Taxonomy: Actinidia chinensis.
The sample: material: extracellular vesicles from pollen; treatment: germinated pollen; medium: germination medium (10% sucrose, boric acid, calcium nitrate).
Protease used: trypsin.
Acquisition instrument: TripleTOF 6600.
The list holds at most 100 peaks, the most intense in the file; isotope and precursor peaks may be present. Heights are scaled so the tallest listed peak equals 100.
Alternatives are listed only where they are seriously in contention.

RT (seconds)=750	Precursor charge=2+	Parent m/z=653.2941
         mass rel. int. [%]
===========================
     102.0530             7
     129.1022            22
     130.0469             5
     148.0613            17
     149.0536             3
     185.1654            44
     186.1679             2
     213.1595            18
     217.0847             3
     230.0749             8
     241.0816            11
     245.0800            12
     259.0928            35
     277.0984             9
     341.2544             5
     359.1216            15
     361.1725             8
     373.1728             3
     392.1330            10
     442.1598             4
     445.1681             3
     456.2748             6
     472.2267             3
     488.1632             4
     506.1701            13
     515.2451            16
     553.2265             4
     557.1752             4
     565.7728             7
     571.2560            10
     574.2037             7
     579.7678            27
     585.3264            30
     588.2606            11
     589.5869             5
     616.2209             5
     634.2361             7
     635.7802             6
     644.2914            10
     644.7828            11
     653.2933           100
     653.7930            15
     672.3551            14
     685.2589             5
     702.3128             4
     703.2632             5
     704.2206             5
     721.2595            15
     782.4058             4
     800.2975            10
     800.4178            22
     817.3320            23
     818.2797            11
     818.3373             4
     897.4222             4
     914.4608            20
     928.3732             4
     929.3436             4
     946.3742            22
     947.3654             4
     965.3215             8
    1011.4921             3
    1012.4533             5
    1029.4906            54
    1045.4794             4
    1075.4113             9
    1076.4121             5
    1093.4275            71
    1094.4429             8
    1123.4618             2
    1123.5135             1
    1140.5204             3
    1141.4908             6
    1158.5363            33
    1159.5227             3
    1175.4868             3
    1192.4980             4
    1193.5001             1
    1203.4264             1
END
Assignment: LVKDESQNDEE [confident]
Theoretical neutral mass: 1304.5732 Da
Intensity explained: 75%
Cleavages seen: 10 of 10
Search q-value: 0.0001
Protein match: T-complex protein 1 subunit alpha (CEY00_Acc07674, A0A2R6RCW8)
Protein positions: 536-546
Order taken from the database: none
Matched peaks: 653.2933 (prec^2) | 1093.4275 (y9) | 1029.4906 (b9) | 185.1654 (a2) | 259.0928 (y2-H2O) | 1158.5363 (b10) | 585.3264 (b5) | 579.7678 (b10^2) | 800.4178 (b7) | 914.4608 (b8) | 213.1595 (b2) | 148.0613 (y1) | 515.2451 (b9^2) | 721.2595 (y6) | 359.1216 (int(NDE)) | 653.7930 (prec^2 iso1) | 672.3551 (b6) | 506.1701 (y4) | 644.7828 (prec-NH3^2) | 392.1330 (y3) | 571.2560 (b10-NH3^2) | 644.2914 (prec-H2O^2) | 277.0984 (y2) | 1075.4113 (y9-H2O) | 230.0749 (int(ND)) | 965.3215 (y8) | 634.2361 (y5) | 456.2748 (b4) | 1141.4908 (b10-NH3) | 1076.4121 (y9-H2O iso1) | 341.2544 (b3) | 616.2209 (y5-H2O) | 703.2632 (y6-H2O) | 1012.4533 (b9-NH3) | 1192.4980 (y10) | 897.4222 (b8-NH3) | 488.1632 (y4-H2O) | 782.4058 (b7-H2O) | 373.1728 (int(KDE)) | 445.1681 (int(SQND)) | 1011.4921 (b9-H2O) | 1140.5204 (b10-H2O) | 1175.4868 (y10-NH3) | 186.1679 (a2 iso1) | 1193.5001 (y10 iso1)